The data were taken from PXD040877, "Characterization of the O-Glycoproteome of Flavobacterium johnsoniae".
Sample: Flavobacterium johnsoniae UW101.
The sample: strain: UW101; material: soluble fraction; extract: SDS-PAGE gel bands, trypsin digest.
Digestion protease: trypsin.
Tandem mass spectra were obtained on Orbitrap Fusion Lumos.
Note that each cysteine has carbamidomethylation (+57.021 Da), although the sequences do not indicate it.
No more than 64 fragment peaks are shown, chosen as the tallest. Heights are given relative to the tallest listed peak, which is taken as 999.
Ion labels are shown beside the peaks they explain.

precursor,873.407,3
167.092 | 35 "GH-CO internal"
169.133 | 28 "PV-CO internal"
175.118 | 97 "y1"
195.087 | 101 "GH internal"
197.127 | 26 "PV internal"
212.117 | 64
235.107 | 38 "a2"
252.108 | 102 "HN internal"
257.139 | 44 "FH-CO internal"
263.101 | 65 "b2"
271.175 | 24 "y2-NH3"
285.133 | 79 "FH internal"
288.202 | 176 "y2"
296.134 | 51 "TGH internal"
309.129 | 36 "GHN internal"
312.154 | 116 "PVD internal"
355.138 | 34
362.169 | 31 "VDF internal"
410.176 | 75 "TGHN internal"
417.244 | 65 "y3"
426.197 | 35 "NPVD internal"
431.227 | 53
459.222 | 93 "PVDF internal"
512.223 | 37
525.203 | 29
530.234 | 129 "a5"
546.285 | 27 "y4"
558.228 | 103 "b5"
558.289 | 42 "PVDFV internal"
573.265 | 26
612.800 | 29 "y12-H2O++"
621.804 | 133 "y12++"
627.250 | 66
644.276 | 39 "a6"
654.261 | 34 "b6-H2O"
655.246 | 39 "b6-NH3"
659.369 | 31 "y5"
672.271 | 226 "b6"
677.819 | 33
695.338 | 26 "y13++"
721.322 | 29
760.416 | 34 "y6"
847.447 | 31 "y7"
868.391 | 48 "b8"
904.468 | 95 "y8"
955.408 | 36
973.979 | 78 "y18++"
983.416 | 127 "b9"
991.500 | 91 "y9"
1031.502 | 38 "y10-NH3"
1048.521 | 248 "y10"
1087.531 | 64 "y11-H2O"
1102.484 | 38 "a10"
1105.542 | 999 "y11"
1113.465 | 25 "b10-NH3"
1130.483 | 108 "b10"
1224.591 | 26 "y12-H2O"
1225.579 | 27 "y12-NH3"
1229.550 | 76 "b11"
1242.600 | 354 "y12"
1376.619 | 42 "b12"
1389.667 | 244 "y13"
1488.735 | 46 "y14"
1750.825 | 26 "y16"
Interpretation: FN(+0.98)TGHNPVDFVFHGGSGSTLEEIR [confident]
Modified residues: deamidation on N2; Monoisotopic mass: 2617.2197 Da; Intensity explained: 93%; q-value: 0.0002; Organism: Flavobacterium johnsoniae; Order taken from the database: F1-N2, T3-H5, P7-V8